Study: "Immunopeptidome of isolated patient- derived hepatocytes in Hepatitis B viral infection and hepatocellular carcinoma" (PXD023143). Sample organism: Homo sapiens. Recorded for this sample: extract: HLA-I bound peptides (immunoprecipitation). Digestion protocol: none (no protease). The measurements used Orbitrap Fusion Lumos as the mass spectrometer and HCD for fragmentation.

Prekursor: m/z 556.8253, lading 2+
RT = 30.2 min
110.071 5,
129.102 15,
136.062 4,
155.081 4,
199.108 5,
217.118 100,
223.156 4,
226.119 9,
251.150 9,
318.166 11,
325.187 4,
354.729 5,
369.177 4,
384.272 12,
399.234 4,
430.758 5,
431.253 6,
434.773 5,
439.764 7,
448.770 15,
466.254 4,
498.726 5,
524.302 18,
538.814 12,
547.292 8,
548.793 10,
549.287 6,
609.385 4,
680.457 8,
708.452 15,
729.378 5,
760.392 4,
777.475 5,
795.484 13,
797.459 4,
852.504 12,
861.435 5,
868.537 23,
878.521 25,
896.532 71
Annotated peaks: 199.108 = y2-H2O, 217.118 = y2, 226.119 = int PQ, 318.166 = y3, 325.187 = int VPQ, 354.729 = b6(2+), 384.272 = b3, 439.764 = b8-H2O(2+), 448.770 = b8(2+), 609.385 = b5, 680.457 = a6, 708.452 = b6, 729.378 = y7, 777.475 = b7-H2O, 795.484 = b7, 868.537 = a8, 878.521 = b8-H2O, 896.532 = b8
Putative peptide: RKVPQVSTPT
Chance of being right: 0.99
Mods: none; Mass error: +1.0 ppm; Backbone bonds with an ion: 5 of 9; Protein match: Albumin (ALB, P02769); Location: 436-445